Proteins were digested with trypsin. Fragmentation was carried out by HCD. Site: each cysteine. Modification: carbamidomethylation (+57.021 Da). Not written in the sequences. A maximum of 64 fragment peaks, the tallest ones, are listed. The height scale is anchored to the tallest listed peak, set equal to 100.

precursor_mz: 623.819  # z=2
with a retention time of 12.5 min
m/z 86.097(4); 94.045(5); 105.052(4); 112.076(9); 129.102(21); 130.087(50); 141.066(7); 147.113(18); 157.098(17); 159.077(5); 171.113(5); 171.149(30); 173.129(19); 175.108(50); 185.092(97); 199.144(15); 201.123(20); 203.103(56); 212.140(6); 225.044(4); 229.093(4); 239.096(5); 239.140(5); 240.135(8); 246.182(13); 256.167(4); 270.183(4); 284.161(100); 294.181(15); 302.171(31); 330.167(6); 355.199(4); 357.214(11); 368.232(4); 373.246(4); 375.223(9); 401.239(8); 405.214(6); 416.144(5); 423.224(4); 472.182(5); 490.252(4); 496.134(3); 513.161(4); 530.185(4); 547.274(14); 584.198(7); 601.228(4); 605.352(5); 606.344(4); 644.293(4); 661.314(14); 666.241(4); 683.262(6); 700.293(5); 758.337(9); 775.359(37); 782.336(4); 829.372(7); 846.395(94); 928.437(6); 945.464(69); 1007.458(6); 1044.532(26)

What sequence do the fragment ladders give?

Given a precursor m/z of 623.819 and a charge of 2+, the neutral mass equals 1245.623 Da.

y fragments, read from the C-terminus, starting with one water and one proton (19.018):
y1 147.113: +128.095 = K
y2 246.182: +99.069 = V
y3 375.223: +129.041 = E
y4 490.252: +115.029 = D
y5 547.274: +57.022 = G
y6 661.314: +114.040 = N
y7 775.359: +114.045 = N
y8 846.395: +71.036 = A
y9 945.464: +99.069 = V
y10 1044.532: +99.068 = V
The last y ion falls 202.10 short of MH+, which corresponds to possibly T + T

The b ions, taken from the N-terminus, build up from a proton (1.007):
b2 203.103: +202.096 = a gap consistent with A + M, or T + T
b3 302.171: +99.068 = V
b4 401.239: +99.068 = V

These singly charged ions give only part of the sequence: <202.096>VVANNGDEVK.

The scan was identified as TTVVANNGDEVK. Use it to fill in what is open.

202.096 = TT (calculated 202.095)
Whole peptide: calculated 1245.620 Da, measured 1245.623.

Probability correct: 99%
Peaks accounted for: 147.113 (y1) | 246.182 (y2) | 375.223 (y3) | 490.252 (y4) | 547.274 (y5) | 661.314 (y6) | 775.359 (y7) | 846.395 (y8) | 945.464 (y9) | 1044.532 (y10) | 203.103 (b2) | 302.171 (b3) | 401.239 (b4) | 129.102 (y1-H2O) | 130.087 (y1-NH3) | 357.214 (y3-H2O) | 644.293 (y6-NH3) | 758.337 (y7-NH3) | 829.372 (y8-NH3) | 928.437 (y9-NH3) | 185.092 (b2-H2O) | 284.161 (b3-H2O) | 175.108 (a2) | 373.246 (a4) | 171.113 (internal-VA) | 171.149 (internal-VV-CO) | 173.129 (internal-TV-CO) | 199.144 (internal-VV) | 201.123 (internal-TV) | 229.093 (internal-NN) | 270.183 (internal-VVA) | 416.144 (internal-NGDE)